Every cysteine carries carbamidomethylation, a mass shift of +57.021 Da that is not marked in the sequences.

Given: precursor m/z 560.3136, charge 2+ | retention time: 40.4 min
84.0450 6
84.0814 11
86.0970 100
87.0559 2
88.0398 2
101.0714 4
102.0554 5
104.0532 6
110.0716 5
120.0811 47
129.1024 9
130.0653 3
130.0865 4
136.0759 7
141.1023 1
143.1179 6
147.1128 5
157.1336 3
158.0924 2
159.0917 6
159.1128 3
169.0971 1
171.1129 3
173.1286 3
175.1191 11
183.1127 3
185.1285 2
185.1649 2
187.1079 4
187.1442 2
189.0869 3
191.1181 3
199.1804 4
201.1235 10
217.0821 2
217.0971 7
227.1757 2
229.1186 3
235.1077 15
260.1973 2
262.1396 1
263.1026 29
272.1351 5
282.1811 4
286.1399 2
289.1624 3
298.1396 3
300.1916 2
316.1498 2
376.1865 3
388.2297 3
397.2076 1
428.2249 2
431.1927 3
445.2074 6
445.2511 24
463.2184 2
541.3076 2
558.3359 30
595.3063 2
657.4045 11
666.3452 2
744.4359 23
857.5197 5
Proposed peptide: FDISVIGVNR (confidence 99%)
Modifications: none; Calculated mass: 1118.6084 Da; Matched intensity: 76%; Bond coverage: 8 of 9; Source protein: NAD kinase (nadK, B6EKA4); Taxon: Aliivibrio salmonicida; Measured neutral mass: 1118.613 Da; Residues whose order the peaks leave open: F1-D2
Annotation: [(86.10, "imm(L/I)"), (120.08, "imm(F)"), (558.34, "y5"), (263.10, "b2"), (445.25, "y4"), (744.44, "y7"), (235.11, "a2"), (175.12, "y1"), (657.40, "y6"), (201.12, "internal IS"), (143.12, "internal IG-CO"), (445.21, "b4-H2O"), (272.14, "y2-NH3"), (857.52, "y8"), (282.18, "internal ISV-H2O"), (187.11, "internal SV"), (289.16, "y2"), (376.19, "b3"), (159.11, "internal SV-CO"), (298.14, "internal DIS-H2O"), (171.11, "internal IG"), (173.13, "internal IS-CO"), (229.12, "internal DI"), (388.23, "y3"), (183.11, "internal IS-H2O"), (316.15, "internal DIS"), (428.22, "y4-NH3"), (87.06, "imm(N)"), (463.22, "b4"), (158.09, "y1-NH3"), (88.04, "imm(D)"), (300.19, "internal ISV"), (541.31, "y5-NH3"), (169.10, "internal SV-H2O")]

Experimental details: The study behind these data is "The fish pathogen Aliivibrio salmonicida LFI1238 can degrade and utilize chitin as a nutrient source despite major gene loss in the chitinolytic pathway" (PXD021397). Species: Aliivibrio salmonicida LFI1238. Peptides were generated by digestion with trypsin. Instrument and fragmentation method: Q Exactive, HCD.